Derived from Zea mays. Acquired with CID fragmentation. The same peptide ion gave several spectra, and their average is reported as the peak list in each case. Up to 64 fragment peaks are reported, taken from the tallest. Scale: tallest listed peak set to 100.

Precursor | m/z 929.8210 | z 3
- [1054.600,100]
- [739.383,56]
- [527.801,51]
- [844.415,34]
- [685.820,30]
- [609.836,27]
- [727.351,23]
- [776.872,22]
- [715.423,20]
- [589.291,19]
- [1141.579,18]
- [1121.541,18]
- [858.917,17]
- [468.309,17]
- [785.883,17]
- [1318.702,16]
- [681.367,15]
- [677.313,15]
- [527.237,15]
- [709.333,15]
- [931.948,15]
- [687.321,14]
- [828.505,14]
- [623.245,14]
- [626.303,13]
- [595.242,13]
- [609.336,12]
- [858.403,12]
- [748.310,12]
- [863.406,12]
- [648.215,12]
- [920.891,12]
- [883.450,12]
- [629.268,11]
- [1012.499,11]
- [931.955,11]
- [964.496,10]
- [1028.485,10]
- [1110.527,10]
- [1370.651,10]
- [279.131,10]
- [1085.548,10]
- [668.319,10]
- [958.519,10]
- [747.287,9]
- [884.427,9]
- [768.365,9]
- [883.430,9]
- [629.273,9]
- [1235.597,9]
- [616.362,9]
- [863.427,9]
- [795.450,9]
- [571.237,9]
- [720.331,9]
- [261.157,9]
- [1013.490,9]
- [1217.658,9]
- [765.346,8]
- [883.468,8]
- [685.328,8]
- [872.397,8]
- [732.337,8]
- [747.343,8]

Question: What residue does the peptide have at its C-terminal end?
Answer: Lysine [K].

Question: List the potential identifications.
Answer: VILAANDM[Oxidation]PSINDVTYPELVEIINK, probability 0.99

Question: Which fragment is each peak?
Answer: 261.157 [y2]; 468.309 [b5]; 527.237 [internal-PSIND]; 527.801 [y9(2+)]; 609.336 [y10(2+)]; 616.362 [y5]; 626.303 [internal-PSINDV]; 681.367 [internal-PELVEI]; 715.423 [y6]; 828.505 [y7]; 844.415 [b8]; 964.496 [b10-CH4SO]; 1028.485 [b10]; 1054.600 [y9]; 1141.579 [b11]; 1217.658 [y10]; 1318.702 [y11]; 1370.651 [b13]